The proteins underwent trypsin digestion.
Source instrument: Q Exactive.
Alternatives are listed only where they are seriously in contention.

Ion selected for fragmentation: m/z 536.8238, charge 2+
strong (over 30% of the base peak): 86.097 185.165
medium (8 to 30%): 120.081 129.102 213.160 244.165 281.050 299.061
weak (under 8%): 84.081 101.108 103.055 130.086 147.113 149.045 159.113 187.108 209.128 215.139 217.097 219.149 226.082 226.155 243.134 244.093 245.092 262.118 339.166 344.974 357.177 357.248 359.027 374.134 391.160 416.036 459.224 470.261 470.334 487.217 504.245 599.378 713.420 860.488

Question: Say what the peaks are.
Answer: 147.113 (y1) | 244.165 (y2) | 357.248 (y3) | 470.334 (y4) | 599.378 (y5) | 713.420 (y6) | 860.488 (y7) | 213.160 (b2) | 129.102 (y1-H2O) | 130.086 (y1-NH3) | 226.155 (y2-H2O) | 185.165 (a2) | 215.139 (internal EI-CO) | 226.082 (internal NE-H2O) | 243.134 (internal EI) | 244.093 (internal NE) | 262.118 (internal FN) | 339.166 (internal NEI-H2O) | 357.177 (internal NEI) | 391.160 (internal FNE) | 470.261 (internal NEIL) | 504.245 (internal FNEI) | 84.081 (immonium K-NH3) | 86.097 (immonium L/I) | 101.108 (immonium K) | 120.081 (immonium F)

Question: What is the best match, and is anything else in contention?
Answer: LVFNEILPK
Confidence in the match: 99%
Alternatives: none

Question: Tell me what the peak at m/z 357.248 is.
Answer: Identity of m/z 357.248: y3 - the last 3 residues (LPK), charge 1+.